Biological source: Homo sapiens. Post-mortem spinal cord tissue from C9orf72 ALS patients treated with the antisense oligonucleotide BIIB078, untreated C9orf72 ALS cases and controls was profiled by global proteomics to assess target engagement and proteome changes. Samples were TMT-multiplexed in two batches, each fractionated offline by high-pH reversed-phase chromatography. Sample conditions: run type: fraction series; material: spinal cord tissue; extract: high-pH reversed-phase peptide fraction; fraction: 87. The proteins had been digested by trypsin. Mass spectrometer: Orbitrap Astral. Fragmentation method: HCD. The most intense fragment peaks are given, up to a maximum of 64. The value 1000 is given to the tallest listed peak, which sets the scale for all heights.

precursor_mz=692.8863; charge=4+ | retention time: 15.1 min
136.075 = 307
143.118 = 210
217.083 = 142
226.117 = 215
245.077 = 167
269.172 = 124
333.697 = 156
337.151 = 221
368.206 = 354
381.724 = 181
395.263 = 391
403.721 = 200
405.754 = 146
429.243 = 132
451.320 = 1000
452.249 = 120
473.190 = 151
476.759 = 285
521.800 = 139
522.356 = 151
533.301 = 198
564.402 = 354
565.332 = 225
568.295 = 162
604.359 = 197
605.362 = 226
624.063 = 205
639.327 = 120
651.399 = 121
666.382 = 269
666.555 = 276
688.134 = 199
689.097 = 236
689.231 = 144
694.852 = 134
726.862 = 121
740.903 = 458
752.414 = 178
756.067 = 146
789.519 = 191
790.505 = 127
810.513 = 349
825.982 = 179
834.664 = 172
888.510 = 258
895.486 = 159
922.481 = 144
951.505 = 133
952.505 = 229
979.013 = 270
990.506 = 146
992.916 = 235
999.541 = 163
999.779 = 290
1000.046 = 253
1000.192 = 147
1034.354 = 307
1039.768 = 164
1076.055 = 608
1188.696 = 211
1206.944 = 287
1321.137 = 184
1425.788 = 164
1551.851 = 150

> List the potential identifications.
(tmtpro)-M(ox)ITSAAGIISLLDEDEPQLK(tmtpro) (confidence 99%)

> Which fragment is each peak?
y1 = 451.320, y2 = 564.402, y4 = 789.519, y4++ = 395.263, y8++ = 639.327, y10++ = 752.414, b1 = 452.249, b2 = 565.332, b3 = 666.382, b6 = 895.486, b7 = 952.505, y16-NH3++ = 1000.046, b7-CH4SO = 888.510, int(LDED) = 473.190

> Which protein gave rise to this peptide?
26S proteasome non-ATPase regulatory subunit 1 (PSMD1, Q99460), residues 1 to 20.